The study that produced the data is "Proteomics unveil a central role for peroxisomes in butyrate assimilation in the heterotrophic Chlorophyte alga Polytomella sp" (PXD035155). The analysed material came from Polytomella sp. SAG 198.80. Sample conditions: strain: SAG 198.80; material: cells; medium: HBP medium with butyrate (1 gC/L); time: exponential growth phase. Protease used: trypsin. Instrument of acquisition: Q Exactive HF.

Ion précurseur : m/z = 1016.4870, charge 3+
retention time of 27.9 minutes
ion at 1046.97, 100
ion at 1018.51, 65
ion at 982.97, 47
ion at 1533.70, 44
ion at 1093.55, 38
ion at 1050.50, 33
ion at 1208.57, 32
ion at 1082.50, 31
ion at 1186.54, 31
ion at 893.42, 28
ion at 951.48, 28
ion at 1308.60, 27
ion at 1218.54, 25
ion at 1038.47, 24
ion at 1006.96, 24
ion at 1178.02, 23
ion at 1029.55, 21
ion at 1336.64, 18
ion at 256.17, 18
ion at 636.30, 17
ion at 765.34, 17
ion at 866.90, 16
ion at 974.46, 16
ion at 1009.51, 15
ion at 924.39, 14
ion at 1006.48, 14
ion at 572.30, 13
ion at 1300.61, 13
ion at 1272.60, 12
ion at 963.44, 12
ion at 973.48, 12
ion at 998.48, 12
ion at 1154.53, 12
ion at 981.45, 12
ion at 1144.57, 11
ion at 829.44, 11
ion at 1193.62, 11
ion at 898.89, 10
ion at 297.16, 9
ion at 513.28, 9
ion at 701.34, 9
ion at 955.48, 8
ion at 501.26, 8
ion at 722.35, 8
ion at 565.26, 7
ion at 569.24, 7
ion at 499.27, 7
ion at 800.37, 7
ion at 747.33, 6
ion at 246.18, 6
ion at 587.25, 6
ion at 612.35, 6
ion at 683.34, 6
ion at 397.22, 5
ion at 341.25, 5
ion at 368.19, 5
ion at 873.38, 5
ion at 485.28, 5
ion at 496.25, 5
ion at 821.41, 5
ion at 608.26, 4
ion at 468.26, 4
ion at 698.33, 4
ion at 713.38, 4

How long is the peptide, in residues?
Residues: 29.

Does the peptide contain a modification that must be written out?
Yes, the peptide has oxidation on M17 and oxidation on M26.

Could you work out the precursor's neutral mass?
Taking the proton mass 1.00728 off the m/z and then multiplying by 3 gives 3046.439 Da.

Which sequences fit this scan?
1) VGVIGWGSQAPAQAQNM(+15.99)QDSLKEAGM(+15.99)DVK - 99%

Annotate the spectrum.
y2 246.18, y5 565.26, y6 636.30, y7 765.34, y8 893.42, y10 1093.55, y11 1208.57, y12 1336.64, y16²⁺ 898.89, y18²⁺ 998.48, y19²⁺ 1046.97, y20²⁺ 1082.50, y23²⁺ 1218.54, b3 256.17, b6 612.35, b10 955.48, y5-CH4SO 501.26, y6-CH4SO 572.30, y7-CH4SO 701.34, y7-H2O 747.33, y8-CH4SO 829.44, y10-CH4SO 1029.55, y14-CH4SO 1533.70, y16-CH4SO²⁺ 866.90, y19-NH3²⁺ 1038.47, y20-CH4SO²⁺ 1050.50, internal QAP 297.16, internal QAPA 368.19, internal PAQAQ 496.25